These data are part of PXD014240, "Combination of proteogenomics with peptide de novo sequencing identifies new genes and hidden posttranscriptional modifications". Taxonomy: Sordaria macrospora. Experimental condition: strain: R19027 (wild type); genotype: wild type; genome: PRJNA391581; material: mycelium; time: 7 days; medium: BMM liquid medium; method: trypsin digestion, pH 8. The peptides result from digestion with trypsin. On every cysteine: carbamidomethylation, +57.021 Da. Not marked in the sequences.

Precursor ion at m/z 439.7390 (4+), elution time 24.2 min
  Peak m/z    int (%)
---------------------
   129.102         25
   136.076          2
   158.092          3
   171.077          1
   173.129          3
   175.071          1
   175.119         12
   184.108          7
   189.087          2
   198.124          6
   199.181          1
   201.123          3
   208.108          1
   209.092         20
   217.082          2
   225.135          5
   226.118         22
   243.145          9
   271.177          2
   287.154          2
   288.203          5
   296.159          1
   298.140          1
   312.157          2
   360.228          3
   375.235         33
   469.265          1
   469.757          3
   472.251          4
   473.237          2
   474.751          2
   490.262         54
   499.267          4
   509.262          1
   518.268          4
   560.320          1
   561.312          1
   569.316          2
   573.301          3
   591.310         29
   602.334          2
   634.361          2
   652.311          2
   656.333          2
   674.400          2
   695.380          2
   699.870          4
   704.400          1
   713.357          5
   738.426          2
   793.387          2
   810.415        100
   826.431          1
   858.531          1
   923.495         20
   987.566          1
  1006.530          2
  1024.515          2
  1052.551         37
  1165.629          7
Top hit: NKPGSTRPVDITDSLR, 90%; alternatively KNPGSTRPVDITDSLR, 5%
Mods: none; Chemical formula: C73H126N24O26; Calculated monoisotopic mass: 1754.9275 Da; Backbone bonds with an ion: 8 of 15; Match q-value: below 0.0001; From protein: Uncharacterized protein (SMACR_07104, A0A8S8ZJI2); Residues: 244-259
Fragment matches for the first candidate: y1-NH3 158.09; ST-H2O internal 171.08; SL-CO internal 173.13; y1 175.12; ST internal 189.09; SL internal 201.12; TD internal 217.08; b2-H2O 225.14; b2-NH3 226.12; b2 243.15; y2-NH3 271.18; y5-H2O 2+ 287.15; y2 288.20; y5 2+ 296.16; PVD internal 312.16; y3 375.24; b9 2+ 469.27; y4-H2O 472.25; y4-NH3 473.24; y4 490.26; y9-H2O 2+ 499.27; b10-NH3 2+ 518.27; y5-H2O 573.30; y5 591.31; y13-H2O 2+ 699.87; y6 704.40; b10 1052.55; b11 1165.63